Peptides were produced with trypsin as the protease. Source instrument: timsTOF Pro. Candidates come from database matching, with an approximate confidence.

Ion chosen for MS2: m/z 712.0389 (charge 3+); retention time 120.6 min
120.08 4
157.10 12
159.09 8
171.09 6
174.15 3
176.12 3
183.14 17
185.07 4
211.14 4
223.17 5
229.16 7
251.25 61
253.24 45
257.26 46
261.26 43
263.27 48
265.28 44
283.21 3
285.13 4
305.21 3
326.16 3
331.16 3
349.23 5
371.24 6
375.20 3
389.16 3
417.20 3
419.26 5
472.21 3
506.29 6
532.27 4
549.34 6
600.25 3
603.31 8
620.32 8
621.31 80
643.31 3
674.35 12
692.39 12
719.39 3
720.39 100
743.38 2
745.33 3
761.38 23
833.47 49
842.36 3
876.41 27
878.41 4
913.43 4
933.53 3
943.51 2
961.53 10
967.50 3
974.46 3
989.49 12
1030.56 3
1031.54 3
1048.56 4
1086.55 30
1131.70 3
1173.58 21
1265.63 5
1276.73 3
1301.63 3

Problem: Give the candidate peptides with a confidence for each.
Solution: {"[+304.2071]-NSDVLQSPLDSAARDEL": "secure, 99%"}

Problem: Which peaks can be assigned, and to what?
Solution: 211.14: internal PL | 419.26: b1 | 472.21: internal ARDE | 506.29: b2 | 532.27: y4 | 603.31: y5 | 621.31: b3 | 674.35: y6 | 692.39: a4 | 720.39: b4 | 743.38: y7-H2O | 761.38: y7 | 833.47: b5 | 876.41: y8 | 933.53: a6 | 943.51: b6-H2O | 961.53: b6 | 989.49: y9 | 1030.56: b7-H2O | 1031.54: b7-NH3 | 1048.56: b7 | 1086.55: y10 | 1173.58: y11 | 1301.63: y12

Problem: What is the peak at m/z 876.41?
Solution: m/z 876.41 is identified as y8, representing the last 8 residues (DSAARDEL), charge 1+.

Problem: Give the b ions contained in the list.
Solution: b1, b2, b3, b4, b5, b6 and b7.

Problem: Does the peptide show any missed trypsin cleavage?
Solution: 1 in total, after R14.

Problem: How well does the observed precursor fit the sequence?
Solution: Since the calculated m/z is 712.0364, the error works out to +3.5 ppm.